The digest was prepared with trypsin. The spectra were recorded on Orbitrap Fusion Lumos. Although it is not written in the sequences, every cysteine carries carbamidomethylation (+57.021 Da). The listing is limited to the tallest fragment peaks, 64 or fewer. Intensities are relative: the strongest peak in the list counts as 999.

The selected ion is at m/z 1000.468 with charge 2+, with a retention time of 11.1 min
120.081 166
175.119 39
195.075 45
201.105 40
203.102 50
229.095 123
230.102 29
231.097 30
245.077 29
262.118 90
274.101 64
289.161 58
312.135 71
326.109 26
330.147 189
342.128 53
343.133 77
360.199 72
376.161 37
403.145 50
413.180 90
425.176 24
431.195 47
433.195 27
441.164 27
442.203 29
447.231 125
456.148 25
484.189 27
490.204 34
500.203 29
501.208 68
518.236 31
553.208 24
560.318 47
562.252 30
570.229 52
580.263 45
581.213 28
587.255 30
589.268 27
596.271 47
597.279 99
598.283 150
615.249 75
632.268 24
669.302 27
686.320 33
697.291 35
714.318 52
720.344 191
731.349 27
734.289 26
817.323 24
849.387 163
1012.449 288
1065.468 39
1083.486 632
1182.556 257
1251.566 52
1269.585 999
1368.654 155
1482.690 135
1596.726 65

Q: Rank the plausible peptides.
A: {"AAFNNNVSVAYECLSAGGR": "99%"}

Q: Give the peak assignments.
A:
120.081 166 imm F
175.119 39 y1
195.075 45 ?
201.105 40 ?
203.102 50 ?
229.095 123 internal NN
230.102 29 ?
231.097 30 ?
245.077 29 ?
262.118 90 internal FN
274.101 64 ?
289.161 58 y3
312.135 71 ?
326.109 26 ?
330.147 189 ?
342.128 53 ?
343.133 77 internal NNN
360.199 72 y4
376.161 37 internal FNN
403.145 50 ?
413.180 90 ?
425.176 24 ?
431.195 47 ?
433.195 27 ?
441.164 27 ?
442.203 29 internal NNNV
447.231 125 y5
456.148 25 ?
484.189 27 ?
490.204 34 internal FNNN
500.203 29 ?
501.208 68 b5-NH3
518.236 31 b5
553.208 24 ?
560.318 47 y6
562.252 30 ?
570.229 52 ?
580.263 45 ?
581.213 28 ?
587.255 30 ?
589.268 27 ?
596.271 47 ?
597.279 99 ?
598.283 150 ?
615.249 75 b6-NH3
632.268 24 ?
669.302 27 ?
686.320 33 ?
697.291 35 ?
714.318 52 b7-NH3
720.344 191 y7
731.349 27 b7
734.289 26 ?
817.323 24 ?
849.387 163 y8
1012.449 288 y9
1065.468 39 y10-H2O
1083.486 632 y10
1182.556 257 y11
1251.566 52 y12-H2O
1269.585 999 y12
1368.654 155 y13
1482.690 135 y14
1596.726 65 y15